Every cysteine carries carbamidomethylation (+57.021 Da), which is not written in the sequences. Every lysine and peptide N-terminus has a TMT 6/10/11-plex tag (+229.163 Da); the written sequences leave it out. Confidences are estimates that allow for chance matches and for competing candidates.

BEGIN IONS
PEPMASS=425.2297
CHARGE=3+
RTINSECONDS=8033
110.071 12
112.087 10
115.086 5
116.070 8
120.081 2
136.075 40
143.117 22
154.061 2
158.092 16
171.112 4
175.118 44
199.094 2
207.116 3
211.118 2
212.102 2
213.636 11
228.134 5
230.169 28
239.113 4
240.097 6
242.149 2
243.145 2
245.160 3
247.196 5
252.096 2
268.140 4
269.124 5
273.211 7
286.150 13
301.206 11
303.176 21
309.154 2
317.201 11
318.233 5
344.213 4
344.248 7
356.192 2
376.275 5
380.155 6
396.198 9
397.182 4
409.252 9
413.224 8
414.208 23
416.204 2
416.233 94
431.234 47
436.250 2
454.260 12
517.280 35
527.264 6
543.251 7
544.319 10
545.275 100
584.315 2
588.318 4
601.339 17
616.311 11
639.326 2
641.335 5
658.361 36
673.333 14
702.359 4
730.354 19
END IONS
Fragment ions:
| m/z | ion |
|---|---|
| 545.275 | b3 |
| 416.233 | b2 |
| 431.234 | y3 |
| 175.118 | y1 |
| 658.361 | y6 |
| 517.280 | a3 |
| 230.169 | whole tag |
| 414.208 | y3-NH3 |
| 143.117 | int. GL-CO |
| 303.176 | y2 |
| 730.354 | b6 |
| 601.339 | y5 |
| 158.092 | y1-NH3 |
| 673.333 | b5 |
| 286.150 | y2-NH3 |
| 301.206 | b1 |
| 616.311 | b4 |
| 544.319 | y4 |
| 112.087 | immonium R-NH3 |
| 413.224 | y3-H2O |
| 273.211 | a1 |
| 527.264 | b3-H2O |
| 228.134 | int. GGL |
| 641.335 | y6-NH3 |
| 171.112 | int. GL |
| 588.318 | a4 |
| 702.359 | a6 |
| 242.149 | int. LQ |
| 584.315 | y5-NH3 |
| 356.192 | int. GGLQ |
Peptide matches: {"ADEAGGLQQR": "confident"}
Chemical formula: C49[13C]4H89N16[15N]O19 | Error: +3.7 ppm

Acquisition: Species of origin: Chlamydomonas reinhardtii. Sample details: method: TMT 6-plex, Q Exactive Plus. Peptides were produced with trypsin as the protease. Dissociation method: HCD.